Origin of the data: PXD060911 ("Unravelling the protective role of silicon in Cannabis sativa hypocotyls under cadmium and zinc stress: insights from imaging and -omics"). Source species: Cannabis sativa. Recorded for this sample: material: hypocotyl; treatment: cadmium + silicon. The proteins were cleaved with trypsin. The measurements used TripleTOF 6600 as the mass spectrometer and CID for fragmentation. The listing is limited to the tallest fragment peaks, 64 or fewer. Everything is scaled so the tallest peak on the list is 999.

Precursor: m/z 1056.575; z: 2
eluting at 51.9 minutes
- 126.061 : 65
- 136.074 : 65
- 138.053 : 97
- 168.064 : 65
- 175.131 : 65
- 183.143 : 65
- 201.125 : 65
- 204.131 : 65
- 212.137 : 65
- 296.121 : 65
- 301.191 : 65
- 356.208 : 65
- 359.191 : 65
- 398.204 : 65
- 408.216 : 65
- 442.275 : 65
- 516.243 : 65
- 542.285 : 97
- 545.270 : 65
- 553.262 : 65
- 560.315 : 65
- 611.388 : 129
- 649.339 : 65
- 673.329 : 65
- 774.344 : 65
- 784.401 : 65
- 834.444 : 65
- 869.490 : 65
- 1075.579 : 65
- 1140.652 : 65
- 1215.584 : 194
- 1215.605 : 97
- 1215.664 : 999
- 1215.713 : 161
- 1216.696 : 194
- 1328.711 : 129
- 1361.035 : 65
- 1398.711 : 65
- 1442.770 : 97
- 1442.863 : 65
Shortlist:
* VTGANVQNIPGLNTLGVSMAR (prob. 0.90)
PTMs: none | Molecular formula: C89H154N28O29S | Theoretical neutral mass: 2111.1157 Da | Matched intensity: 37% | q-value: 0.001
Matched peaks:
- 126.061 : 65 none
- 136.074 : 65 none
- 138.053 : 97 none
- 168.064 : 65 none
- 175.131 : 65 none
- 183.143 : 65 none
- 201.125 : 65 b(2)
- 204.131 : 65 none
- 212.137 : 65 none
- 296.121 : 65 none
- 301.191 : 65 none
- 356.208 : 65 none
- 359.191 : 65 none
- 398.204 : 65 none
- 408.216 : 65 none
- 442.275 : 65 none
- 516.243 : 65 none
- 542.285 : 97 b(6)
- 545.270 : 65 none
- 553.262 : 65 none
- 560.315 : 65 none
- 611.388 : 129 none
- 649.339 : 65 none
- 673.329 : 65 none
- 774.344 : 65 none
- 784.401 : 65 b(8)
- 834.444 : 65 y(8)
- 869.490 : 65 none
- 1075.579 : 65 none
- 1140.652 : 65 none
- 1215.584 : 194 none
- 1215.605 : 97 none
- 1215.664 : 999 y(12)
- 1215.713 : 161 none
- 1216.696 : 194 none
- 1328.711 : 129 y(13)
- 1361.035 : 65 none
- 1398.711 : 65 none
- 1442.770 : 97 y(14)
- 1442.863 : 65 none